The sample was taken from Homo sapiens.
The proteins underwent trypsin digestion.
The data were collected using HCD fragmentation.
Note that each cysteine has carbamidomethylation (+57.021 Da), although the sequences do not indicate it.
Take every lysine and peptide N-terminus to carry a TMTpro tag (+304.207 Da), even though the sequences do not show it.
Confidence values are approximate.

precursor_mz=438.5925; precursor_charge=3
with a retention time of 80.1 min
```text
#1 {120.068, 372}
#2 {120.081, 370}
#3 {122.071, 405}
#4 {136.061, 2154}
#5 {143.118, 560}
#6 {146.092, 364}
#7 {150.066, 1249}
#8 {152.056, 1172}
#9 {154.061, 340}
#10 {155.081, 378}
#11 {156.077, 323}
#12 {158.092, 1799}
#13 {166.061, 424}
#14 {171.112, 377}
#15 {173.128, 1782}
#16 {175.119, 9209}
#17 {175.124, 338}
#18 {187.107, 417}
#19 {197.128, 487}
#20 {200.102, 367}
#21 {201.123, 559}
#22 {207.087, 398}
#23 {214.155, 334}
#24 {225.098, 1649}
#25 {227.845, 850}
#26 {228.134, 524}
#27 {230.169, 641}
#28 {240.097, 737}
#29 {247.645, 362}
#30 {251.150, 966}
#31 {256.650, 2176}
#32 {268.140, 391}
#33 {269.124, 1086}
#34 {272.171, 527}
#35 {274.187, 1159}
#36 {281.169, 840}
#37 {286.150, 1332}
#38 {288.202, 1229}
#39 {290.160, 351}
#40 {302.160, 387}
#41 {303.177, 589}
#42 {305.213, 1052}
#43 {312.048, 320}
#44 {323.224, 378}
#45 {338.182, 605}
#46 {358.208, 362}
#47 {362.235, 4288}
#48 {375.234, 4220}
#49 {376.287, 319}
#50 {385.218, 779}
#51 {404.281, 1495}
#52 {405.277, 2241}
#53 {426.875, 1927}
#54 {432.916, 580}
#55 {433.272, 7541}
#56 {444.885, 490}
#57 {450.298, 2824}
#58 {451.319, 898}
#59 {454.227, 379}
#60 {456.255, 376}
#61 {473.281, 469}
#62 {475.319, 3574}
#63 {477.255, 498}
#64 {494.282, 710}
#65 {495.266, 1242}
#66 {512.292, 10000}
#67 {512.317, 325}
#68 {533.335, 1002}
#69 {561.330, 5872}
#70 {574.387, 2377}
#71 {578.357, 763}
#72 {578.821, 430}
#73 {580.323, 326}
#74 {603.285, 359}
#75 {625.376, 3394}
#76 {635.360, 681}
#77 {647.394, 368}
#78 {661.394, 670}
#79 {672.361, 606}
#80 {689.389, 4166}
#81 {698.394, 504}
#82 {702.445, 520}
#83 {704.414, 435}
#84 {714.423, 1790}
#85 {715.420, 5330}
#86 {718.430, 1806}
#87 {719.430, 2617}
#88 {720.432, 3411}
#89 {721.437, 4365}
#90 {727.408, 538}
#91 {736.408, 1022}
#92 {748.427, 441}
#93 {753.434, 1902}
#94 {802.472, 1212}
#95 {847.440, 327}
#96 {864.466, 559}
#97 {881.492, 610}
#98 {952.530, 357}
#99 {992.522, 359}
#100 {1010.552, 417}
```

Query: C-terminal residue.
R (arginine).

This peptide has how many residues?
Residue count: 9.

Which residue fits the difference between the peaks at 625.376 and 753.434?
The gap comes to 128.058. The residue that fits is glutamine (Q), residue mass 128.059.

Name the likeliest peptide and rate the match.
GAQQIHSIR
Probability: 99%

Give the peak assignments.
175.119 is y1 +R, 288.202 is y2 +I, 375.234 is y3 +S, 512.292 is y4 +H, 256.650 is y4²⁺, 625.376 is y5 +I, 753.434 is y6 +Q, 881.492 is y7 +Q, 952.530 is y8 +A, 362.235 is b1 +G, 433.272 is b2 +A, 561.330 is b3 +Q, 689.389 is b4 +Q, 802.472 is b5 +I, 158.092 is y1-NH3, 358.208 is y3-NH3, 494.282 is y4-H2O, 495.266 is y4-NH3, 247.645 is y4-H2O²⁺, 736.408 is y6-NH3, 864.466 is y7-NH3, 672.361 is b4-NH3, 405.277 is a2, 533.335 is a3, 661.394 is a4, 432.916 is p-NH3³⁺, 173.128 is int SI-CO, 200.102 is int AQ, 201.123 is int SI, 207.087 is int HS-H2O, 225.098 is int HS, 251.150 is int IH, 338.182 is int IHS, 305.213 is tag ion

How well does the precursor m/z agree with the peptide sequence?
Using the theoretical m/z of 438.5918, one obtains an error of +1.6 ppm.